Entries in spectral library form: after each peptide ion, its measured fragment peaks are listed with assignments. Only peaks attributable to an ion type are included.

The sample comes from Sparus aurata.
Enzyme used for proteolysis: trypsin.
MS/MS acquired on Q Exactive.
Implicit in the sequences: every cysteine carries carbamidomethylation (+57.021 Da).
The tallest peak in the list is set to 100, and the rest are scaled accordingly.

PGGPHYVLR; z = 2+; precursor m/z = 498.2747
70.066	100	imm P
72.082	36	imm V
86.097	78	imm L/I
110.072	20	imm H
127.087	12	a2
136.076	21	imm Y
155.082	16	b2
158.092	5	y1-NH3
175.119	34	y1
212.103	12	b3
235.119	7	int(PH)
288.203	9	y2
344.200	18	y5++
387.271	17	y3
421.238	13	y7++
449.748	30	y8++
550.335	31	y4
687.393	7	y5
898.486	7	y8
Certainty: 99%

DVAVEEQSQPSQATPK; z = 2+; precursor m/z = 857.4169
147.113	14	y1
187.107	30	a2
215.103	60	b2
244.165	53	y2
286.139	100	b3
345.214	20	y3
385.210	13	b4
710.386	12	y7-H2O
728.396	59	y7
943.478	31	y9
1200.583	28	y11
1329.624	12	y12
Certainty: 99%